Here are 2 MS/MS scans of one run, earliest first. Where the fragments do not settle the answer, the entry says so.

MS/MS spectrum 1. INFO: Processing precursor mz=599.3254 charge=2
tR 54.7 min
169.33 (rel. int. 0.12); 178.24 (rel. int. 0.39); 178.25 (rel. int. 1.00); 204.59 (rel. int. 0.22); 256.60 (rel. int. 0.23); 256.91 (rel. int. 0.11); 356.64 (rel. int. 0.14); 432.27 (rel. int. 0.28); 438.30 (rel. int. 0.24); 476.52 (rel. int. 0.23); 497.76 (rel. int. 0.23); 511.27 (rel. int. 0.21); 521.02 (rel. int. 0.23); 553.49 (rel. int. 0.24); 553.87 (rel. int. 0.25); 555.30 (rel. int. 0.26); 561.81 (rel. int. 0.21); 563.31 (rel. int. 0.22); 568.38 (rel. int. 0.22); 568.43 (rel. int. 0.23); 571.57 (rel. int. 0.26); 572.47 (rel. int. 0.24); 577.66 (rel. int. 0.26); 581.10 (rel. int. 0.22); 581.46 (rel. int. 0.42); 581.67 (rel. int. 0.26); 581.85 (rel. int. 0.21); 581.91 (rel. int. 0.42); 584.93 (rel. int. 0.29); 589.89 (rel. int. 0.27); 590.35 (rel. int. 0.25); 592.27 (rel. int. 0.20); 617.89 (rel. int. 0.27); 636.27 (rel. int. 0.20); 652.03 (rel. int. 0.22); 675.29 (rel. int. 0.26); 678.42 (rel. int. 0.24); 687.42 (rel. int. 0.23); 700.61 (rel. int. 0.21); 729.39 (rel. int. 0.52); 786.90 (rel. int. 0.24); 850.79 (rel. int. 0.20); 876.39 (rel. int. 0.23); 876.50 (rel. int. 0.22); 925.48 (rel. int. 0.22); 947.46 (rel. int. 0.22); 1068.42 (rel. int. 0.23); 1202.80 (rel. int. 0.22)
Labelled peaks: none made
Putative IDs: no reliable match

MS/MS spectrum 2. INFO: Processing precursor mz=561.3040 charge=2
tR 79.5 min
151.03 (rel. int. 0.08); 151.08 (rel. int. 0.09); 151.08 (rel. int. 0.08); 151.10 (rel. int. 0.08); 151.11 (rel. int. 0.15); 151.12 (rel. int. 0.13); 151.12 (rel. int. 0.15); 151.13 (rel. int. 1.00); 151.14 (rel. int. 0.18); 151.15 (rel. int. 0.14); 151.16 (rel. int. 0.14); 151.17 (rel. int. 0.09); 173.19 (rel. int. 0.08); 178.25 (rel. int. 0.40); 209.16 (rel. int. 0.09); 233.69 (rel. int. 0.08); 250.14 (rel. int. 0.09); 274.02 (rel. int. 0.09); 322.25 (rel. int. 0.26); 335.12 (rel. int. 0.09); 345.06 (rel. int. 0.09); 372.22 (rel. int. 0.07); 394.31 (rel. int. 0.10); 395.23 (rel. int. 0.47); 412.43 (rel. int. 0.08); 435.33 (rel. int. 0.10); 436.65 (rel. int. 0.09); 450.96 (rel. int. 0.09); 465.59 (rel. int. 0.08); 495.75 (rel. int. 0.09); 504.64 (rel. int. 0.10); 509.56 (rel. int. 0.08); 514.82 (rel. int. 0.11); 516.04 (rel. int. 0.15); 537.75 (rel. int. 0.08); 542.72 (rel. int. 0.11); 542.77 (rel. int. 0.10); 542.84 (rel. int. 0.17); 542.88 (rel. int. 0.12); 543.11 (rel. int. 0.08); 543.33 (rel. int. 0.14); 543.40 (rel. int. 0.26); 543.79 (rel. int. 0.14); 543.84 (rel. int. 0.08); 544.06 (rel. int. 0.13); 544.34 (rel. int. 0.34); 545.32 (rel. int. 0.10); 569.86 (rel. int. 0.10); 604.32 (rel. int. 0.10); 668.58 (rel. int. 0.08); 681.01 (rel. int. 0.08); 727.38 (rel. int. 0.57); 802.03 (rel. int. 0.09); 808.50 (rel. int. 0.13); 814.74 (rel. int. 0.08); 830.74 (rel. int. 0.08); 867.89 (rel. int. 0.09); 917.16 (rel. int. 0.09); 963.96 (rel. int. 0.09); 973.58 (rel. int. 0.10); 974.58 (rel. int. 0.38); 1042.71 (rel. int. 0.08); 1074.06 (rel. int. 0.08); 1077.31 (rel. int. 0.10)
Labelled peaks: none made
Putative IDs: none found

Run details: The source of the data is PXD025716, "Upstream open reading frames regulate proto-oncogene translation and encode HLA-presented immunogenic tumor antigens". Sample source (organism): Homo sapiens. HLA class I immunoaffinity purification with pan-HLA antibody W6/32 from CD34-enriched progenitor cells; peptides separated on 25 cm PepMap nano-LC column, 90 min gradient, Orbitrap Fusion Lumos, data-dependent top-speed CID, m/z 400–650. Conditions of this sample: material: CD34-enriched hematopoietic progenitor cells from mobilized blood; clinical group: benign (no hematological malignancy); extract: HLA class I peptides (W6/32 immunoaffinity); method: nano-LC-MS/MS, Orbitrap Fusion Lumos, CID, positive. No protease was added before measurement. Fragmentation technique: CID.